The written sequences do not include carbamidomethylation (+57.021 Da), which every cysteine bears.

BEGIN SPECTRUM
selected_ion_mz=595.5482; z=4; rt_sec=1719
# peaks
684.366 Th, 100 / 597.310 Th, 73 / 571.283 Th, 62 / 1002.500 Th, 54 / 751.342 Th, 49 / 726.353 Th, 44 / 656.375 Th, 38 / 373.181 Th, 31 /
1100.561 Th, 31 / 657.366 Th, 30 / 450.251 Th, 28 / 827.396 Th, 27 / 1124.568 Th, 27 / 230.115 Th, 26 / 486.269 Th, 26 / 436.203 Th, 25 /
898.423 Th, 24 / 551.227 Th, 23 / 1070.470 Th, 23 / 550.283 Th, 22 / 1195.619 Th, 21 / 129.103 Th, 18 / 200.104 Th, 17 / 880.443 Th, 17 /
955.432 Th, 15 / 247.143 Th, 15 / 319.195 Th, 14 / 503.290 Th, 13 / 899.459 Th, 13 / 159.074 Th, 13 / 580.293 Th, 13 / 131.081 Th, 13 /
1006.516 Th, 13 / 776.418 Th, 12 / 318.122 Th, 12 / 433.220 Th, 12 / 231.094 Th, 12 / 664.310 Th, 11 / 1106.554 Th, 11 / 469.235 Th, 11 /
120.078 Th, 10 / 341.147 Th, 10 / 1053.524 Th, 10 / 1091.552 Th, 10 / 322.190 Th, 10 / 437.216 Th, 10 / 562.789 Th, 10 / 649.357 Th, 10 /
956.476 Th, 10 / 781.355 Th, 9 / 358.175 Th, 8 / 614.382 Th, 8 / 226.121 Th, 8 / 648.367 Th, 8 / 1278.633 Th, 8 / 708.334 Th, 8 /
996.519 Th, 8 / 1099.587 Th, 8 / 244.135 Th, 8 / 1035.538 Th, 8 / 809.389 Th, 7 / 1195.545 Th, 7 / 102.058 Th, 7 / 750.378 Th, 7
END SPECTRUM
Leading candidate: SAAQPGADKKAEAGAGAATEFQFR (confidence 90%)
Share of listed intensity explained: 33%; Source protein: 40S ribosomal protein S10-like (LOC109057406, A0A8C1HBM6); Species: Cyprinus carpio; Residues the ladder does not order: S1-A2, P5-A18, F23-R24
Assigned peaks: 597.31 = y4; 1002.50 = y20-18^2+; 726.35 = y5; 450.25 = y3; 827.40 = y6; 230.12 = b3; 200.10 = int(AGA); 880.44 = y7-18; 159.07 = b2; 580.29 = y4-17; 131.08 = a2; 433.22 = y3-17; 469.24 = b10-17^2+; 341.15 = b4-17; 322.19 = y2; 437.22 = b5-18; 956.48 = b21-18^2+; 358.18 = b4; 708.33 = y5-18; 809.39 = b9-17

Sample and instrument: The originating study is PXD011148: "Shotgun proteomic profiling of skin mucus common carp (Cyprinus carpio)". Sample species: Cyprinus carpio. Sample conditions: material: skin mucus; treatment: non-exposed control; group: non-exposed control. The proteins were cleaved with trypsin. Spectra were acquired on TripleTOF 5600.